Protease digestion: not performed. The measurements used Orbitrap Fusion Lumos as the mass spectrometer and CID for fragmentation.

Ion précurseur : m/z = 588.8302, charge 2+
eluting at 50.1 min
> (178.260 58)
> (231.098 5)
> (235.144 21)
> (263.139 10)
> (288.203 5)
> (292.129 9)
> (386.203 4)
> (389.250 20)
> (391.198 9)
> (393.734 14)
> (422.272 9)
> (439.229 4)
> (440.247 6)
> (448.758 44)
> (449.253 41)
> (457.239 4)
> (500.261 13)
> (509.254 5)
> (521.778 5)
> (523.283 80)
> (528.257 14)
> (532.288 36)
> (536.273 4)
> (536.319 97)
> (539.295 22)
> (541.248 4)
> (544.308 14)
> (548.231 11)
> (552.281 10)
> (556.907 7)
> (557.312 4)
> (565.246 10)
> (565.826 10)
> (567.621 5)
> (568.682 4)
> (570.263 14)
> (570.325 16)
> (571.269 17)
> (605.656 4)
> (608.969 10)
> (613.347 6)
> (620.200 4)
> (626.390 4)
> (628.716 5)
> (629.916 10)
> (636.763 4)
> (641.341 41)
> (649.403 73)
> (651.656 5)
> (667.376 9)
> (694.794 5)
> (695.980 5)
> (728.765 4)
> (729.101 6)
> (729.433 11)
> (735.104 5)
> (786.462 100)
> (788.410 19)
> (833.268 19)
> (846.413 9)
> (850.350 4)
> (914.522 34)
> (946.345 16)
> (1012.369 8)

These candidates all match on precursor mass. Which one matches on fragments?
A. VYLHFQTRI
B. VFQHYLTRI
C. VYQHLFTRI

Answer: C
The b and y ions that match come to 7 for A, 5 for B and 14 for C.

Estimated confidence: very high
Fragment assignments:
mz,ion
786.462,y6
536.319,y4
523.283,b8²⁺
649.403,y5
448.758,y7-H2O²⁺
641.341,b5
449.253,y7-NH3²⁺
914.522,y7
539.295,y8²⁺
235.144,a2
389.250,y3
788.410,b6
528.257,b4
393.734,y6²⁺
500.261,a4
263.139,b2
292.129,int(YQ)
391.198,b3
613.347,a5
288.203,y2